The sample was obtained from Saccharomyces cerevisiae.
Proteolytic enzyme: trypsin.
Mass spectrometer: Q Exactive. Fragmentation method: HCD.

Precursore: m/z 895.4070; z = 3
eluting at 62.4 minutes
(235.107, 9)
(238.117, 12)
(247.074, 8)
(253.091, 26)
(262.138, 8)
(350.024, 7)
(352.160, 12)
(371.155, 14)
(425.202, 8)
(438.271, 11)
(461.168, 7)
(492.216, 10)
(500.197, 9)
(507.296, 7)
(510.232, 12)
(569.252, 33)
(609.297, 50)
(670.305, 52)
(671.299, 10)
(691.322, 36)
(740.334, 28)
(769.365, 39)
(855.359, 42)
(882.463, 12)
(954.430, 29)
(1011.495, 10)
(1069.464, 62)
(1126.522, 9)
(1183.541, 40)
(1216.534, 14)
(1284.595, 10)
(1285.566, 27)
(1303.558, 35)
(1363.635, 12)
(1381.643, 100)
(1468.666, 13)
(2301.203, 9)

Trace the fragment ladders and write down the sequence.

Precursor neutral mass is 2683.199 Da (m/z 895.4070, charge state 3+).

y series, read from the C-terminus, beginning at water plus a proton (19.018):
y2 262.138: +243.120 = a gap (could be D + K, or G + W, or R + S, in either order)
y3 425.202: +163.064 = Y
y5 569.252: +144.050 = a gap (could be G + S, in either order)
y6 670.305: +101.053 = T
y7 769.365: +99.060 = V
y8 882.463: +113.098 = L/I
y9 1011.495: +129.032 = E
y10 1126.522: +115.027 = D
y11 1183.541: +57.019 = G
y12 1284.595: +101.054 = T
y13 1381.643: +97.048 = P
y14 1468.666: +87.023 = S
From the last y ion up to MH+: 1215.54 = an unread stretch

Here is the b series, read from the N-terminus and starting from a proton (1.007):
b2 253.091: +252.084 = a gap (could be D + H, in either order)
b3 352.160: +99.069 = V
b5 510.232: +158.072 = a gap (could be A + S, or G + T, in either order)
b6 609.297: +99.065 = V
b7 740.334: +131.037 = M
b8 855.359: +115.025 = D
b9 954.430: +99.071 = V
b10 1069.464: +115.034 = D
b11 1216.534: +147.070 = F
b12 1303.558: +87.024 = S

The steps fix <gap 252.084>V<gap 158.072>VMDVDFSPTGDELVT<gap 144.050>Y<gap 243.120>, where a mass stands for residues that they leave open. I and L are not distinguished.

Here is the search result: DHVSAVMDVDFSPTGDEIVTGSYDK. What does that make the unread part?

- DH: calculated 252.086, observed 252.084
- SA: calculated 158.069, observed 158.072
- GS: calculated 144.053, observed 144.050
- DK: calculated 243.122, observed 243.120
Its calculated mass is 2683.196 Da, and the precursor gives 2683.199.

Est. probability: 99%
What each peak is: 235.11 is internal FS | 247.07 is internal MD | 253.09 is b2 | 262.14 is y2 | 352.16 is b3 | 371.16 is internal PTGD | 425.20 is y3 | 461.17 is internal MDVD | 492.22 is b5-H2O | 500.20 is internal PTGDE | 510.23 is b5 | 569.25 is y5 | 609.30 is b6 | 670.31 is y6 | 691.32 is y13^2 | 740.33 is b7 | 769.37 is y7 | 855.36 is b8 | 882.46 is y8 | 954.43 is b9 | 1011.50 is y9 | 1069.46 is b10 | 1126.52 is y10 | 1183.54 is y11 | 1216.53 is b11 | 1284.60 is y12 | 1285.57 is b12-H2O | 1303.56 is b12 | 1363.64 is y13-H2O | 1381.64 is y13 | 1468.67 is y14